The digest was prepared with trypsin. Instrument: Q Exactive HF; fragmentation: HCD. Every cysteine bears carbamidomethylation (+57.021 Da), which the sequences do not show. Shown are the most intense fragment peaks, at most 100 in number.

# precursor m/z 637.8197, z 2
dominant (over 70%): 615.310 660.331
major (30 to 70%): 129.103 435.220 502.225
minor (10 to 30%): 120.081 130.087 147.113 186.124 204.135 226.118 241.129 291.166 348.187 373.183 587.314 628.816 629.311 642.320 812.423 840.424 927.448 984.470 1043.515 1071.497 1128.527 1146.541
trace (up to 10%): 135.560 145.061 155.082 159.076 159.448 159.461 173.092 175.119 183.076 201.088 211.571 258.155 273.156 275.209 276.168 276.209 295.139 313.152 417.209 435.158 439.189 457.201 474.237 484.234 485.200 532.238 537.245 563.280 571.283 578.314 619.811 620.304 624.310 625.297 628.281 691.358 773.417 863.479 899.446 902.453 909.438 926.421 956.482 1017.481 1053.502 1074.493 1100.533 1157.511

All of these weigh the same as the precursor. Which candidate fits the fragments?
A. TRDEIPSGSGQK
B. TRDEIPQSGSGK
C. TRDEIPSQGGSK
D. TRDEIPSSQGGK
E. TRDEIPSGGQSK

TRDEIPQSGSGK, listed as B.

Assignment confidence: 99%
Peaks accounted for:
129.103	y1-H2O
130.087	y1-NH3
145.061	int. SG
147.113	y1
186.124	y2-H2O
204.135	y2
226.118	int. PQ
241.129	b2-NH3
258.155	b2
273.156	y3-H2O
291.166	y3
295.139	int. PQS-H2O
313.152	int. PQS
348.187	y4
373.183	b3
417.209	y5-H2O
435.220	y5
457.201	int. PQSGS
484.234	b9-NH3++
485.200	b4-NH3
502.225	b4
563.280	y6
587.314	a5
615.310	b5
628.816	prec-H2O++
629.311	prec-NH3++
642.320	y7-H2O
660.331	y7
773.417	y8
812.423	a7
840.424	b7
902.453	y9
909.438	b8-H2O
927.448	b8
956.482	a9
984.470	b9
1017.481	y10
1043.515	a10
1053.502	b10-H2O
1071.497	b10
1100.533	a11
1128.527	b11